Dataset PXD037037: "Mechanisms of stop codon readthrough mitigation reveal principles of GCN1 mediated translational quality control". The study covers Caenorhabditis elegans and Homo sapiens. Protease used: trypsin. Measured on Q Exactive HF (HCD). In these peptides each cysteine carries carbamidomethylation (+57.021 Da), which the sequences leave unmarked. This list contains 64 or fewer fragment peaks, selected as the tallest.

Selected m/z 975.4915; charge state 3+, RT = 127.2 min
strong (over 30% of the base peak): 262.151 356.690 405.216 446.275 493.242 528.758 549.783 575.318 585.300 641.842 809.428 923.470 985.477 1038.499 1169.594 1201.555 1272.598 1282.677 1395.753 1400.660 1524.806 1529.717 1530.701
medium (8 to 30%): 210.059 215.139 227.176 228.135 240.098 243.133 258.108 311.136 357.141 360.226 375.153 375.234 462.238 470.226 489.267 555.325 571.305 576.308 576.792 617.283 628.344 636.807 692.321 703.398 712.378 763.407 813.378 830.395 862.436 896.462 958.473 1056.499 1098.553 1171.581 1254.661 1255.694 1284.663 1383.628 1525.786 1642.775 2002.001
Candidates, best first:
1. LNQSQREELALIEQAYDNPHEALSR 99%
Cleavages seen: 17 of 24
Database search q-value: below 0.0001
Organism: Caenorhabditis elegans
Precursor neutral mass: 2923.453 Da
Order not fixed by the main ion series: L1-N2, Q3-E8, S24-R25
Assigned peaks:
ion	m/z
internal EL-CO	215.139
internal LI	227.176
b2	228.135
internal EQ-H2O	240.098
internal EL	243.133
internal EQ	258.108
y2	262.151
y6^2+	356.690
y3	375.234
y7^2+	405.216
y4	446.275
y8^2+	462.238
b8^2+	493.242
b9^2+	549.783
y5	575.318
b10-NH3^2+	576.792
b10^2+	585.300
y11^2+	636.807
b11^2+	641.842
y12-NH3^2+	692.321
y6	712.378
y7	809.428
y14-NH3^2+	813.378
y8	923.470
b8	985.477
y9	1038.499
b9	1098.553
b10	1169.594
y10	1201.555
y11	1272.598
b11	1282.677
y12-NH3	1383.628
b12	1395.753
y12	1400.660
b13	1524.806
y13	1529.717
y14	1642.775
b17	2002.001